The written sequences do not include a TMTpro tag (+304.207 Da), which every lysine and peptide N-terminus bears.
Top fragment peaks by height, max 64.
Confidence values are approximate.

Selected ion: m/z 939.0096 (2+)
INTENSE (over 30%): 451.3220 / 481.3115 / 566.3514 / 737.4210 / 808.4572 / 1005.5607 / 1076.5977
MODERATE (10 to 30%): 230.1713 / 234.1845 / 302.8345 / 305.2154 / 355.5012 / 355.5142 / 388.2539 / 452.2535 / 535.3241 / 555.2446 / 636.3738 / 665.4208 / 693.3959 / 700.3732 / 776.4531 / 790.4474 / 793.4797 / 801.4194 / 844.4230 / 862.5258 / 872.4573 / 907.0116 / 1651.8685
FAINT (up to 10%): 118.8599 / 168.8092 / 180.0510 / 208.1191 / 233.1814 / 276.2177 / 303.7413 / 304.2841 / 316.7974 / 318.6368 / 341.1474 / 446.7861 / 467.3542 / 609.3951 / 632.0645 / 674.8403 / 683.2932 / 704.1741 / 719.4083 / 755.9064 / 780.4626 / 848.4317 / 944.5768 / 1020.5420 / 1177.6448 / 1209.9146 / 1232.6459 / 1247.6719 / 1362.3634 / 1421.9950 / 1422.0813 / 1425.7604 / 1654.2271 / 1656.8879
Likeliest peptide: M(+15.99)FTTAPDQVDK (0.99)
Modified residues: oxidation on M1
Molecular formula: C70[13C]14H135N15[15N]4O26S
Precursor error: +7.9 ppm
Intensity explained: 60%
Bonds covered: 8 of 10
From protein: Ceruloplasmin (Cp, Q61147)
Position in protein: 594-604
Organism: Mus musculus
Observed mass: 1876.005 Da
Residues whose order the peaks leave open: F2-T3, P6-D7
Ions assigned: 451.3220 -> y1; 566.3514 -> y2; 665.4208 -> y3; 793.4797 -> y4; 1005.5607 -> y6; 1076.5977 -> y7; 1177.6448 -> y8; 1425.7604 -> y10; 452.2535 -> b1; 700.3732 -> b3; 801.4194 -> b4; 872.4573 -> b5; 776.4531 -> y4-NH3; 535.3241 -> b2-CH4SO; 636.3738 -> b3-CH4SO; 737.4210 -> b4-CH4SO; 808.4572 -> b5-CH4SO; 1020.5420 -> b7-CH4SO; 1247.6719 -> b9-CH4SO; 907.0116 -> p-CH4SO++; 341.1474 -> int(PDQ); 555.2446 -> int(PDQVD); 305.2154 -> tag ion

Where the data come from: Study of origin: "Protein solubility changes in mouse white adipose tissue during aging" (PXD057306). Species: Mus musculus. Sample details: run type: fraction series; material: white adipose tissue; fraction: basic pH reverse phase fraction 26. Protease for the digest: trypsin. Setup: Q Exactive HF, HCD.